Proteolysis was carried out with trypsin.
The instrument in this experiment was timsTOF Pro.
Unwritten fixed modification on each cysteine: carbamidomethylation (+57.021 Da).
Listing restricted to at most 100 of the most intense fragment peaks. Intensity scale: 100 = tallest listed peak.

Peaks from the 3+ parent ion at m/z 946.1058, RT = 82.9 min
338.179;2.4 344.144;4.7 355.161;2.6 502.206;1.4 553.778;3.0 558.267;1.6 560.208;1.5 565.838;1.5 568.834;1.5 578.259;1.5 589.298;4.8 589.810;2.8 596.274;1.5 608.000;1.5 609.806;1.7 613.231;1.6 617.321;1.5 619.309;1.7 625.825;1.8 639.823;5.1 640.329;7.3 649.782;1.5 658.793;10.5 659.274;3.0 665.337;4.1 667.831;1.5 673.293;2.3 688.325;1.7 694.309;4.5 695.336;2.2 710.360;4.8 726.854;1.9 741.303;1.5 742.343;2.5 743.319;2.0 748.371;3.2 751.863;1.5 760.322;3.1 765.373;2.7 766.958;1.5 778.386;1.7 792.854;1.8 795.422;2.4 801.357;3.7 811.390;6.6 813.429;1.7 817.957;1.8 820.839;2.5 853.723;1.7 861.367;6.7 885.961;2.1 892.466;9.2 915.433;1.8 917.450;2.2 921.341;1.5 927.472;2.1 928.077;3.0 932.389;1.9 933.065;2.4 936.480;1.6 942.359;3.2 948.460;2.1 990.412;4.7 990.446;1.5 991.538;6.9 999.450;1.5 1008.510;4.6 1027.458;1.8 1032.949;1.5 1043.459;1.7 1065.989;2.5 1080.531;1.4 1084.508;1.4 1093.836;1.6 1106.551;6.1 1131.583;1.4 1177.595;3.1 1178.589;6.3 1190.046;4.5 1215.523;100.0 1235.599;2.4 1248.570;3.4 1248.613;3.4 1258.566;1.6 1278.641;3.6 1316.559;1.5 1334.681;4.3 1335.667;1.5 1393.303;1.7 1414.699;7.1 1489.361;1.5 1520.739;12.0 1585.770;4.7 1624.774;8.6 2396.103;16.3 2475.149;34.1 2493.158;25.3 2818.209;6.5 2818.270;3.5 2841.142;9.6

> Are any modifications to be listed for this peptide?
Negative.

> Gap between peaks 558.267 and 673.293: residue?
The interval measures 115.026 and matches aspartate (D), residue mass 115.027.

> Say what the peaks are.
338.179 is y2 +YR | 558.267 is y4 +GY | 673.293 is y5 +D | 760.322 is y6 +S | 861.367 is y7 +T | 990.412 is y8 +E | 1215.523 is y10 +PQ | 1316.559 is y11 +T | 658.793 is y11++ | 694.309 is y12++ +A | 801.357 is y14++ +VD | 2396.103 is y22 | 2493.158 is y23 +P | 344.144 is b3 +DDL | 765.373 is b8 | 1235.599 is b12 | 1334.681 is b13 +V | 1520.739 is b15 +DA | 649.782 is y11-H2O++ | 743.319 is y13-NH3++ | 792.854 is y14-NH3++ | 999.450 is y17-NH3++ | 1027.458 is y18-H2O++ | 1190.046 is y22-NH3++ | 2475.149 is y23-H2O | 355.161 is internal PQE

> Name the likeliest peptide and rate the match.
DDLPPGLGGWQVVDATPQETSDGYYR
Certainty: high, 99%

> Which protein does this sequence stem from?
Transglutaminase-like domain-containing protein (LOC116057795, A0A8C9YM72, Sander lucioperca), residues 327 to 352 (not unique: other genes encoding it, 4).

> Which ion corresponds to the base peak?
It is y10 at m/z 1215.523: the last 10 residues (PQETSDGYYR), charge 1+.